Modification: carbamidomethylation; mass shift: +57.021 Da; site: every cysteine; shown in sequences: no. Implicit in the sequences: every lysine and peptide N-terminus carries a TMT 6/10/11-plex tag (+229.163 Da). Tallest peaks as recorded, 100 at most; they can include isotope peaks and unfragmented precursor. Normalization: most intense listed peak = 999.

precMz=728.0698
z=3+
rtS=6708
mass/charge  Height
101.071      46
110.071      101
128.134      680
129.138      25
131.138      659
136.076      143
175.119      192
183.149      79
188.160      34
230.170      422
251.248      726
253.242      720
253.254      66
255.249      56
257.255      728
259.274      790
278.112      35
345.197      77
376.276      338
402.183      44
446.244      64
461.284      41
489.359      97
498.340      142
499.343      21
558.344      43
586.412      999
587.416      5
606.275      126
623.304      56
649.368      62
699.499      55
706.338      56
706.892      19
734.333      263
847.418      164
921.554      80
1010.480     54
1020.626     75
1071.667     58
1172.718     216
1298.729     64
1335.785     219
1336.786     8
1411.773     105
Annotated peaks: 128.13 (reporter ion), 131.14 (reporter ion), 230.17 (whole tag), 734.33 (b4), 1335.79 (y9), 1172.72 (y8), 175.12 (y1), 847.42 (b5), 136.08 (immonium Y), 498.34 (y4), 606.28 (b3), 345.20 (b1), 446.24 (b2), 1071.67 (y7), 706.34 (a4), 1010.48 (b6), 101.07 (immonium Q), 402.18 (int(CQL)), 129.14 (reporter ion), 499.34 (y4 M+1), 1336.79 (y9 M+1)
Candidates:
1) DTCQLYTESKPLIR - 99%
Calculated mass: 2181.1869 Da | Error: +0.3 ppm | Intensity explained: 41% | Source protein: Uncharacterized protein (MGAL_10B030373, A0A8B6DR16) | Position in protein: 1943-1956 | Organism: Mytilus galloprovincialis | Observed mass: 2181.188 Da | Order taken from the database: E8-K10, P11-I13
Probably mixed in: GKNYVYNNAIPIK, 3+, precursor 727.77. Ions: 376.28 (y1), 489.36 (y2), 586.41 (y3), 699.50 (y4), 921.55 (b4), 1020.63 (b5), 1411.77 (b8)

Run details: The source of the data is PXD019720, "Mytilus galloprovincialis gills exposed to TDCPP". Taxon: Mytilus galloprovincialis. The sample: run type: fraction series; material: gills; mixed conditions: control, solvent control (acetone) and TDCPP 10 µg/L at 7 and 28 days; extract: high pH reversed-phase peptide fraction; fraction: fraction 7. Proteolysis: trypsin. Data acquired on LTQ Orbitrap Elite.